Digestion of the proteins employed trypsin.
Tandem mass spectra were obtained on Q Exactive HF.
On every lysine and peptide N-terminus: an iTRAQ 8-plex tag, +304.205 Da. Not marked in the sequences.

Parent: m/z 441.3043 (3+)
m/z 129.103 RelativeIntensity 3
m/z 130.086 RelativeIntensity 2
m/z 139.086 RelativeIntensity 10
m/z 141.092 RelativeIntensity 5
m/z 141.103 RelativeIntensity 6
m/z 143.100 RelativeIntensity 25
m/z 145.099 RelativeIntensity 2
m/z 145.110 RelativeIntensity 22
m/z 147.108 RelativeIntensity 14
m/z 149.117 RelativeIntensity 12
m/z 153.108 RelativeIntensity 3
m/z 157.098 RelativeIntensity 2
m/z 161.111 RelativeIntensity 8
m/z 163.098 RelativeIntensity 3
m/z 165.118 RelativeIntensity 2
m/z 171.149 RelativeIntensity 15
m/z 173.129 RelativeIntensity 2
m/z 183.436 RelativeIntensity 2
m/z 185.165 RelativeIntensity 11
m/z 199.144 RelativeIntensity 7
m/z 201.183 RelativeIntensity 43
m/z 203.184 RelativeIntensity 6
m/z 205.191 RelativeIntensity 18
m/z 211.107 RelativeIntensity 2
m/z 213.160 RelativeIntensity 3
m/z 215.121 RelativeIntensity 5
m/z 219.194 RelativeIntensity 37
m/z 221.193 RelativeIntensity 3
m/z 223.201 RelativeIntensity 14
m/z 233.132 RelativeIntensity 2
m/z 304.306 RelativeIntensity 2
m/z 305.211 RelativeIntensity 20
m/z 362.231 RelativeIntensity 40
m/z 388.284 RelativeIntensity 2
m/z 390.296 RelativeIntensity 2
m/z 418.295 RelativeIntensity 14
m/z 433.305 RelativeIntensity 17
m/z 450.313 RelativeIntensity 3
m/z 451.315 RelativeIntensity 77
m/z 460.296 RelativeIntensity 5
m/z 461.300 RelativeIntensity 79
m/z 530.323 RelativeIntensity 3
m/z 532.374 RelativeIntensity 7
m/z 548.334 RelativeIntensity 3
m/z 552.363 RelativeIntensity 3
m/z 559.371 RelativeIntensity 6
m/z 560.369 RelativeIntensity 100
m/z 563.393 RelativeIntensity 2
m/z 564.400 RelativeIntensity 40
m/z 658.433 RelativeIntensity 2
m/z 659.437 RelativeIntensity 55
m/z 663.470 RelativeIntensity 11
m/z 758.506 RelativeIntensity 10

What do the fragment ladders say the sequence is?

The neutral mass is 1320.891 Da for the 3+ precursor at m/z 441.3043.

y series, C-terminal end first, starting from the mass of water plus a proton (19.018):
y1 451.315: +432.297 = K(+304.21)
y2 564.400: +113.085 = L/I
y3 663.470: +99.070 = V
MH+ - last y ion: 658.43 = unidentified residues

From the N-terminus, the b series, with one proton (1.007) as its origin:
b1 362.231: +361.224 = G with the terminal +304.21
b2 461.300: +99.069 = V
b3 560.369: +99.069 = V
b4 659.437: +99.068 = V
b5 758.506: +99.069 = V
The gap from the last b ion to the whole peptide (MH+, less water) is 545.38, which corresponds to a gap (could be K(+304.21) + L/I, in either order)

The match is the peptide GVVVVLK. Its calculated mass is 1320.895 Da. Note that the steps do not separate L from I.

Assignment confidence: high
Peak labels: 171.149 int. VV-CO | 185.165 int. VL-CO | 199.144 int. VV | 213.160 int. VL | 305.211 cleaved tag | 362.231 b1 | 433.305 a2 | 451.315 y1 | 461.300 b2 | 532.374 a3 | 560.369 b3 | 564.400 y2 | 659.437 b4 | 663.470 y3 | 758.506 b5